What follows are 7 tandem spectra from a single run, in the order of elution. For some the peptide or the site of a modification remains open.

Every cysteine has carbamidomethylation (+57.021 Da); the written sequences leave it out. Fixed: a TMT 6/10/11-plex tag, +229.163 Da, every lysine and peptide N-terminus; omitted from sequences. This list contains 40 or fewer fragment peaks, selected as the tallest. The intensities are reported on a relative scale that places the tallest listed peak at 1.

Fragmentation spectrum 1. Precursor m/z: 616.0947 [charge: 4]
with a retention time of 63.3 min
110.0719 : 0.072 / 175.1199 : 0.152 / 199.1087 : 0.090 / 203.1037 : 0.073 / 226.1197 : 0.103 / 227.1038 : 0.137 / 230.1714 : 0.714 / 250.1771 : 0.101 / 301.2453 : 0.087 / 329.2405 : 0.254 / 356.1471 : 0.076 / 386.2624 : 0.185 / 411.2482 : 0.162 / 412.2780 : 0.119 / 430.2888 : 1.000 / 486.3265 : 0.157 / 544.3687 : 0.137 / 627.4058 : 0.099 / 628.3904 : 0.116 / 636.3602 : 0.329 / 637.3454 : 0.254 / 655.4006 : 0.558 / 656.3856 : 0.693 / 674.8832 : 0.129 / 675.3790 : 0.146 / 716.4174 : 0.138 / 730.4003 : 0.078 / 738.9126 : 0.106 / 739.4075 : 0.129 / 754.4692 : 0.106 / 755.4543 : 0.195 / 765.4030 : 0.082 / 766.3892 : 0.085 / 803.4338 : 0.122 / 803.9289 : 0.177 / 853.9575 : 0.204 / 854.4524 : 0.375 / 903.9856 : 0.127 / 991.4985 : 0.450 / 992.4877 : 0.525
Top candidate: VTPQVTEQ(deam)KPEEPQHVR - weak / VTPQVTEQKPEEPQ(deam)HVR - very weak / VTPQ(deam)VTEQKPEEPQHVR - very weak
Protein match: Protein translocase subunit SecA (secA, Q24MT3)
Residues: 777-793
Ions assigned (best match):
110.0719 : 0.072 (imm(H)) / 175.1199 : 0.152 (y1) / 199.1087 : 0.090 (internal-TP) / 203.1037 : 0.073 (n/a) / 226.1197 : 0.103 (internal-PQ) / 227.1038 : 0.137 (internal-PE) / 230.1714 : 0.714 (whole tag) / 250.1771 : 0.101 (n/a) / 301.2453 : 0.087 (a1) / 329.2405 : 0.254 (b1) / 356.1471 : 0.076 (internal-PEE) / 386.2624 : 0.185 (n/a) / 411.2482 : 0.162 (y3) / 412.2780 : 0.119 (b2-H2O) / 430.2888 : 1.000 (b2) / 486.3265 : 0.157 (n/a) / 544.3687 : 0.137 (n/a) / 627.4058 : 0.099 (a4) / 628.3904 : 0.116 (n/a) / 636.3602 : 0.329 (y5) / 637.3454 : 0.254 (n/a) / 655.4006 : 0.558 (b4) / 656.3856 : 0.693 (n/a) / 674.8832 : 0.129 (y9++) / 675.3790 : 0.146 (y9++ isotope) / 716.4174 : 0.138 (n/a) / 730.4003 : 0.078 (y10-H2O++) / 738.9126 : 0.106 (n/a) / 739.4075 : 0.129 (y10++) / 754.4692 : 0.106 (b5) / 755.4543 : 0.195 (n/a) / 765.4030 : 0.082 (y6) / 766.3892 : 0.085 (n/a) / 803.4338 : 0.122 (n/a) / 803.9289 : 0.177 (y11++) / 853.9575 : 0.204 (n/a) / 854.4524 : 0.375 (y12++) / 903.9856 : 0.127 (y13++) / 991.4985 : 0.450 (y8) / 992.4877 : 0.525 (n/a)

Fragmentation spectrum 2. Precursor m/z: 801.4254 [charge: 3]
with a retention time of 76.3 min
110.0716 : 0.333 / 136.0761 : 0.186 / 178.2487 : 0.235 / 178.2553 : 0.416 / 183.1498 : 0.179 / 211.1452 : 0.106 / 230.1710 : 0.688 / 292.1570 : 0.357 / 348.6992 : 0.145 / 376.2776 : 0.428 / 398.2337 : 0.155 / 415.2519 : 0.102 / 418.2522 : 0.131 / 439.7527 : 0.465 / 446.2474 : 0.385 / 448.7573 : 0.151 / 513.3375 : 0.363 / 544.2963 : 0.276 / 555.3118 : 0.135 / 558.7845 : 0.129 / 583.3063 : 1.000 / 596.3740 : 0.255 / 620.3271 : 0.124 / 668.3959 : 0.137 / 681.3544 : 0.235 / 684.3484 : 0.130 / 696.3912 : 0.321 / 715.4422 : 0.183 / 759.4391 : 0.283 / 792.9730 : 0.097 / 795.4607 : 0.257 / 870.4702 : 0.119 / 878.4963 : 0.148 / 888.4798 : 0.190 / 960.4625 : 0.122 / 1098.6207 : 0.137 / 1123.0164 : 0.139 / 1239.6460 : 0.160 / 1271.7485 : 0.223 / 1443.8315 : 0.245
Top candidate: SEHIVTVEDPIEYM(ox)HK selected as M+1 - strong / SEHIVTVEDP(ox)IEYMHK selected as M+1 - very weak
Protein match: Twitching motility protein (Dhaf_3527, B8FQ84)
Residues: 152-167
Ions assigned (best match):
110.0716 : 0.333 (imm(H)) / 136.0761 : 0.186 (imm(Y)) / 178.2487 : 0.235 (n/a) / 178.2553 : 0.416 (n/a) / 183.1498 : 0.179 (internal-PI-CO) / 211.1452 : 0.106 (internal-PI) / 230.1710 : 0.688 (whole tag) / 292.1570 : 0.357 (b3++) / 348.6992 : 0.145 (b4++) / 376.2776 : 0.428 (y1) / 398.2337 : 0.155 (b5++) / 415.2519 : 0.102 (n/a) / 418.2522 : 0.131 (a2) / 439.7527 : 0.465 (b6-H2O++) / 446.2474 : 0.385 (b2) / 448.7573 : 0.151 (b6++) / 513.3375 : 0.363 (y2) / 544.2963 : 0.276 (n/a) / 555.3118 : 0.135 (a3) / 558.7845 : 0.129 (n/a) / 583.3063 : 1.000 (b3) / 596.3740 : 0.255 (y3-CH4SO) / 620.3271 : 0.124 (b9++) / 668.3959 : 0.137 (a4) / 681.3544 : 0.235 (n/a) / 684.3484 : 0.130 (n/a) / 696.3912 : 0.321 (b4) / 715.4422 : 0.183 (n/a) / 759.4391 : 0.283 (y4-CH4SO) / 792.9730 : 0.097 (n/a) / 795.4607 : 0.257 (b5) / 870.4702 : 0.119 (n/a) / 878.4963 : 0.148 (b6-H2O) / 888.4798 : 0.190 (y5-CH4SO) / 960.4625 : 0.122 (n/a) / 1098.6207 : 0.137 (y7-CH4SO) / 1123.0164 : 0.139 (n/a) / 1239.6460 : 0.160 (b9) / 1271.7485 : 0.223 (n/a) / 1443.8315 : 0.245 (n/a)

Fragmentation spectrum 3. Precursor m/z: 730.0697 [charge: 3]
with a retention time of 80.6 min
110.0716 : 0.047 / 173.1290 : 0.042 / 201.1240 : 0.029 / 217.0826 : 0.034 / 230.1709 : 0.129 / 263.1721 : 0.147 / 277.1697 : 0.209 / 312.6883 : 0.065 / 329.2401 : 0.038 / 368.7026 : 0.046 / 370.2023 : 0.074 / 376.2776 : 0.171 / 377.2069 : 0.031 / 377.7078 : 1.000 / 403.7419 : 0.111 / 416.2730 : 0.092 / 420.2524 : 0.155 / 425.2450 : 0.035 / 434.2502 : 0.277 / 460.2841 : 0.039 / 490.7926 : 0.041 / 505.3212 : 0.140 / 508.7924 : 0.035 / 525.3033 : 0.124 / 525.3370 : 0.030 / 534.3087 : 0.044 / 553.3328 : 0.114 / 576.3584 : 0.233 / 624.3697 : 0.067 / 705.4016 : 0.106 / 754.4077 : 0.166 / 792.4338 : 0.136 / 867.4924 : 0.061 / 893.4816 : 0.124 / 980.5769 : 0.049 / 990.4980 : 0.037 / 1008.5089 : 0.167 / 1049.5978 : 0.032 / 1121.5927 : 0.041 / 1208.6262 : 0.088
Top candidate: no reliable match

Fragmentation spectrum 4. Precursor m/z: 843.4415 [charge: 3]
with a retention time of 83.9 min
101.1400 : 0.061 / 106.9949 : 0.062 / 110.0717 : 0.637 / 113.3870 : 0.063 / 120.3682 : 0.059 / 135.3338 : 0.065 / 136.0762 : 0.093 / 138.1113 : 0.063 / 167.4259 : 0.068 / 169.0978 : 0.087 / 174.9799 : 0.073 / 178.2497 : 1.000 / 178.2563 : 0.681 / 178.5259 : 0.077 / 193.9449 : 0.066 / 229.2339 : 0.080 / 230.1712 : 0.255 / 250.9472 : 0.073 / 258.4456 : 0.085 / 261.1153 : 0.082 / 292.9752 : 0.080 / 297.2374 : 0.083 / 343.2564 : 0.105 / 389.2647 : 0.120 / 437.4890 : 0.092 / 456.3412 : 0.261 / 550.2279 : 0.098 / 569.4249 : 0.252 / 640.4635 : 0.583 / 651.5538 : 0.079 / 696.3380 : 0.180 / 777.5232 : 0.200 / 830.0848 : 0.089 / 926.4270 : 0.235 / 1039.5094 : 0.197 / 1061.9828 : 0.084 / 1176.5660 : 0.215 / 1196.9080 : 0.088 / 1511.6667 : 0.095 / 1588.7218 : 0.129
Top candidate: LLLAHYPAEDHLTEQEYTR - very strong
Protein match: Adenosylcobinamide kinase (Dhaf_3286, B8G2F4)
Residues: 93-111
Ions assigned:
101.1400 : 0.061 (n/a) / 106.9949 : 0.062 (n/a) / 110.0717 : 0.637 (imm(H)) / 113.3870 : 0.063 (n/a) / 120.3682 : 0.059 (n/a) / 135.3338 : 0.065 (n/a) / 136.0762 : 0.093 (imm(Y)) / 138.1113 : 0.063 (n/a) / 167.4259 : 0.068 (n/a) / 169.0978 : 0.087 (internal-PA) / 174.9799 : 0.073 (n/a) / 178.2497 : 1.000 (n/a) / 178.2563 : 0.681 (n/a) / 178.5259 : 0.077 (n/a) / 193.9449 : 0.066 (n/a) / 229.2339 : 0.080 (n/a) / 230.1712 : 0.255 (whole tag) / 250.9472 : 0.073 (n/a) / 258.4456 : 0.085 (n/a) / 261.1153 : 0.082 (n/a) / 292.9752 : 0.080 (n/a) / 297.2374 : 0.083 (n/a) / 343.2564 : 0.105 (b1) / 389.2647 : 0.120 (b5++) / 437.4890 : 0.092 (n/a) / 456.3412 : 0.261 (b2) / 550.2279 : 0.098 (internal-PAEDH) / 569.4249 : 0.252 (b3) / 640.4635 : 0.583 (b4) / 651.5538 : 0.079 (n/a) / 696.3380 : 0.180 (y5) / 777.5232 : 0.200 (b5) / 830.0848 : 0.089 (n/a) / 926.4270 : 0.235 (y7) / 1039.5094 : 0.197 (y8) / 1061.9828 : 0.084 (n/a) / 1176.5660 : 0.215 (y9) / 1196.9080 : 0.088 (n/a) / 1511.6667 : 0.095 (n/a) / 1588.7218 : 0.129 (y13)

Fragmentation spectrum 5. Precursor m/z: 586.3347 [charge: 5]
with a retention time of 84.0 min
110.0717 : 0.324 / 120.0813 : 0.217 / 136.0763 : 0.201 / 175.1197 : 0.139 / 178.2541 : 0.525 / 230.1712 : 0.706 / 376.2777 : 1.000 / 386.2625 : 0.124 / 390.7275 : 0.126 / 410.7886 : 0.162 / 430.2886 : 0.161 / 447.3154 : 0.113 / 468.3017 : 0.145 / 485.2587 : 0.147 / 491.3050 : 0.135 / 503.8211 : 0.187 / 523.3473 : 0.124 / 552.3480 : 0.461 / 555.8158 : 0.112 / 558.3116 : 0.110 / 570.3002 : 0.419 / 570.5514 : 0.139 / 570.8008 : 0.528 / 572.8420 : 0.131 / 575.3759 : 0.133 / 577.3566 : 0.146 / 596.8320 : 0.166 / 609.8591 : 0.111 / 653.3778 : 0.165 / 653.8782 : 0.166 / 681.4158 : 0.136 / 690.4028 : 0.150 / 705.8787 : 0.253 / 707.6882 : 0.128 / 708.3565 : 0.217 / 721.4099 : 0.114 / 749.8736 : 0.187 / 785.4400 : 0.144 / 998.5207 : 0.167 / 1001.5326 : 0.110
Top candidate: LTTSH(ox)PQVTAELVSDPADSKK - very weak
Ions assigned:
110.0717 : 0.324 (imm(H)) / 120.0813 : 0.217 (n/a) / 136.0763 : 0.201 (n/a) / 175.1197 : 0.139 (n/a) / 178.2541 : 0.525 (n/a) / 230.1712 : 0.706 (whole tag) / 376.2777 : 1.000 (y1) / 386.2625 : 0.124 (n/a) / 390.7275 : 0.126 (n/a) / 410.7886 : 0.162 (y3++) / 430.2886 : 0.161 (n/a) / 447.3154 : 0.113 (n/a) / 468.3017 : 0.145 (y4++) / 485.2587 : 0.147 (n/a) / 491.3050 : 0.135 (n/a) / 503.8211 : 0.187 (y5++) / 523.3473 : 0.124 (n/a) / 552.3480 : 0.461 (y6++) / 555.8158 : 0.112 (n/a) / 558.3116 : 0.110 (n/a) / 570.3002 : 0.419 (n/a) / 570.5514 : 0.139 (n/a) / 570.8008 : 0.528 (n/a) / 572.8420 : 0.131 (n/a) / 575.3759 : 0.133 (n/a) / 577.3566 : 0.146 (n/a) / 596.8320 : 0.166 (b9-H2O++) / 609.8591 : 0.111 (y7++) / 653.3778 : 0.165 (y8++) / 653.8782 : 0.166 (y8++ isotope) / 681.4158 : 0.136 (n/a) / 690.4028 : 0.150 (n/a) / 705.8787 : 0.253 (b11++) / 707.6882 : 0.128 (n/a) / 708.3565 : 0.217 (n/a) / 721.4099 : 0.114 (n/a) / 749.8736 : 0.187 (n/a) / 785.4400 : 0.144 (b5) / 998.5207 : 0.167 (n/a) / 1001.5326 : 0.110 (n/a)

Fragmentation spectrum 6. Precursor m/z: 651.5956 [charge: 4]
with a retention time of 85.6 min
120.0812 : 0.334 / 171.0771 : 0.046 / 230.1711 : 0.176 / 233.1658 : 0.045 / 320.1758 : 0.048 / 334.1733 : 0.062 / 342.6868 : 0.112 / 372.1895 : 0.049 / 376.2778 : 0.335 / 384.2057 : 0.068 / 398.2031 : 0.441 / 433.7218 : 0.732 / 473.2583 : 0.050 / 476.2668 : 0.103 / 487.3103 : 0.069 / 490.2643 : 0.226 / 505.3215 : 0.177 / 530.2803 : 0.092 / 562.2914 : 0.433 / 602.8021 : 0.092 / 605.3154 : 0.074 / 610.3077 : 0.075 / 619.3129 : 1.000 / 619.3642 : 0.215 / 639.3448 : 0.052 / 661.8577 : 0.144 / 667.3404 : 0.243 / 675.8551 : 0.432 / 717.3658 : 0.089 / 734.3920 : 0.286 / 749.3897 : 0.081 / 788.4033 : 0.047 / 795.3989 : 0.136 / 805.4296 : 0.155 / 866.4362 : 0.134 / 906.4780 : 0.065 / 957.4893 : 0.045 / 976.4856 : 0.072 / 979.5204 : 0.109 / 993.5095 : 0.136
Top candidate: none found

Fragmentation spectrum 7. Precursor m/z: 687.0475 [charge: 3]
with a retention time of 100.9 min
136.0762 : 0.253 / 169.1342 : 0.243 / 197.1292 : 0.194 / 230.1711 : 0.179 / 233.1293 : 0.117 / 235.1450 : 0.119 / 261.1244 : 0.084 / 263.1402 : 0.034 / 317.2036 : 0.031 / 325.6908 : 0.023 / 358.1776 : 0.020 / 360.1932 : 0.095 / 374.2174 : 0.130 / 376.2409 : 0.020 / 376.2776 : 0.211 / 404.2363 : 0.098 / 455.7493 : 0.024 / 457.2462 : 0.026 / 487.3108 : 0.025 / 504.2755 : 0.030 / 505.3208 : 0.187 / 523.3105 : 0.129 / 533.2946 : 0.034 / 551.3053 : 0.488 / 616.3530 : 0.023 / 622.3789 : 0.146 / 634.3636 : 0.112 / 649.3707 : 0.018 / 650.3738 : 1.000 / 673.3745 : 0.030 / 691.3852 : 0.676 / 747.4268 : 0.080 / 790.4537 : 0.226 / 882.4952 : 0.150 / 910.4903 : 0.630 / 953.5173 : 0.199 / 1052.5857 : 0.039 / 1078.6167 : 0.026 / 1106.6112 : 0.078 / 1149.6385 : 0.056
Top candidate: SSFVPYPVYVGEEK - very strong
Protein match: Chaperone protein HtpG (htpG, Q24VT7)
Residues: 201-214
Ions assigned:
136.0762 : 0.253 (imm(Y)) / 169.1342 : 0.243 (internal-VP-CO) / 197.1292 : 0.194 (internal-VP) / 230.1711 : 0.179 (whole tag) / 233.1293 : 0.117 (internal-PY-CO) / 235.1450 : 0.119 (internal-VY-CO) / 261.1244 : 0.084 (internal-PY) / 263.1402 : 0.034 (internal-VY) / 317.2036 : 0.031 (b1) / 325.6908 : 0.023 (n/a) / 358.1776 : 0.020 (internal-PYP) / 360.1932 : 0.095 (internal-VPY) / 374.2174 : 0.130 (n/a) / 376.2409 : 0.020 (a2) / 376.2776 : 0.211 (y1) / 404.2363 : 0.098 (b2) / 455.7493 : 0.024 (n/a) / 457.2462 : 0.026 (internal-VPYP) / 487.3108 : 0.025 (y2-H2O) / 504.2755 : 0.030 (n/a) / 505.3208 : 0.187 (y2) / 523.3105 : 0.129 (a3) / 533.2946 : 0.034 (b3-H2O) / 551.3053 : 0.488 (b3) / 616.3530 : 0.023 (y3-H2O) / 622.3789 : 0.146 (a4) / 634.3636 : 0.112 (y3) / 649.3707 : 0.018 (n/a) / 650.3738 : 1.000 (b4) / 673.3745 : 0.030 (y4-H2O) / 691.3852 : 0.676 (y4) / 747.4268 : 0.080 (b5) / 790.4537 : 0.226 (y5) / 882.4952 : 0.150 (a6) / 910.4903 : 0.630 (b6) / 953.5173 : 0.199 (y6) / 1052.5857 : 0.039 (y7) / 1078.6167 : 0.026 (a8) / 1106.6112 : 0.078 (b8) / 1149.6385 : 0.056 (y8)

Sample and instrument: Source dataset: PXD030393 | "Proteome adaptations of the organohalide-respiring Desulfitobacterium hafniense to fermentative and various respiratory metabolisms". The sample analysed here came from Desulfitobacterium hafniense DCB-2. The sample: strain: DCB-2; material: cells; extract: OFF-Gel peptide fraction; fraction: 03. Cleavage enzyme: trypsin. Instrument: Orbitrap Fusion Lumos (fragmentation by HCD).